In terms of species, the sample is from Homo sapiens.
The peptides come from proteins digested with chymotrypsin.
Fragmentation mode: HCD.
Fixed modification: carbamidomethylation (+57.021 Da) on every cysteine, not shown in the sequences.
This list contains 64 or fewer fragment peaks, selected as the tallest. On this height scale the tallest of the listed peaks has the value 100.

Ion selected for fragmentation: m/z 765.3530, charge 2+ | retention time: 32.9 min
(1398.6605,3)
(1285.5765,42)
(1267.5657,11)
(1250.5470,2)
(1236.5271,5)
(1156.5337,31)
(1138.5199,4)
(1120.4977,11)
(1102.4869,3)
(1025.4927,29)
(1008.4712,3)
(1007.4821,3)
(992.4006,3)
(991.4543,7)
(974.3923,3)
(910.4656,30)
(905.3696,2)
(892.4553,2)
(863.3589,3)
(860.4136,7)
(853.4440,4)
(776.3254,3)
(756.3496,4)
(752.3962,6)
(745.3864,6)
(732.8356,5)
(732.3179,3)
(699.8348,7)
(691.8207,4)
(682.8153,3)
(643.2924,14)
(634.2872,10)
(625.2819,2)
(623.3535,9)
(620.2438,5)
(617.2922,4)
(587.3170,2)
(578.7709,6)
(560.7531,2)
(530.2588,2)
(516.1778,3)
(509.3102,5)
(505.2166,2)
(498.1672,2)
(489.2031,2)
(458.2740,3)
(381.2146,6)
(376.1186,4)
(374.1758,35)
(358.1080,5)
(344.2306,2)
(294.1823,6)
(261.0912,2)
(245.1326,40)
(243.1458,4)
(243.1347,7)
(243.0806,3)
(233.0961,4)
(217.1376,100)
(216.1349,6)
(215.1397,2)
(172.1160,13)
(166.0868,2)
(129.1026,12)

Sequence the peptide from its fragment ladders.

At charge 2+, a precursor m/z of 765.3530 gives a neutral mass of 1528.691 Da.

y-ion ladder, read starting at the C-terminus, from H2O plus a proton (19.018):
y1 166.0868: +147.0690 = F
y2 294.1823: +128.0955 = K
y3 381.2146: +87.0323 = S
y4 509.3102: +128.0956 = K
y5 623.3535: +114.0433 = N
y6 752.3962: +129.0427 = E
y7 853.4440: +101.0478 = T
y8 910.4656: +57.0216 = G
y9 1025.4927: +115.0271 = D
y10 1156.5337: +131.0410 = M
y11 1285.5765: +129.0428 = E
y12 1398.6605: +113.0840 = L/I
End of the y ladder to MH+: 131.04 = M

b ladder (N-terminus first), start = proton (1.007):
b2 245.1326: +244.1253 = a gap, perhaps F + P, or L/I + M
b3 374.1758: +129.0432 = E
b4 505.2166: +131.0408 = M
b5 620.2438: +115.0272 = D
b? 1236.5271: +616.2833 = an unassigned stretch
From: last b ion; to: whole peptide (MH+ - H2O); difference: 275.16 = a gap, perhaps F + K

The peptide matched here is MIEMDGTENKSKF; its mass is calculated as 1528.690 Da. The masses do not tell L from I, so that choice is not read from the ladders.

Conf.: confident
Assigned peaks: 166.0868 (y1), 215.1397 (IE-CO internal), 216.1349 (KS internal), 217.1376 (a2), 233.0961 (EM-CO internal), 243.0806 (EM-H2O internal), 243.1347 (IE internal), 243.1458 (NK internal), 245.1326 (b2), 261.0912 (EM internal), 294.1823 (y2), 344.2306 (KSK internal), 358.1080 (EMD-H2O internal), 374.1758 (b3), 376.1186 (EMD internal), 381.2146 (y3), 458.2740 (NKSK internal), 489.2031 (IEMD internal), 505.2166 (b4), 509.3102 (y4), 578.7709 (y10++), 620.2438 (b5), 623.3535 (y5), 634.2872 (y11-H2O++), 643.2924 (y11++), 682.8153 (b12++), 699.8348 (y12++), 752.3962 (y6), 756.3496 (parent-H2O++), 853.4440 (y7), 892.4553 (y8-H2O), 910.4656 (y8), 1007.4821 (y9-H2O), 1008.4712 (y9-NH3), 1025.4927 (y9), 1138.5199 (y10-H2O), 1156.5337 (y10), 1236.5271 (b11), 1267.5657 (y11-H2O), 1285.5765 (y11), 1398.6605 (y12)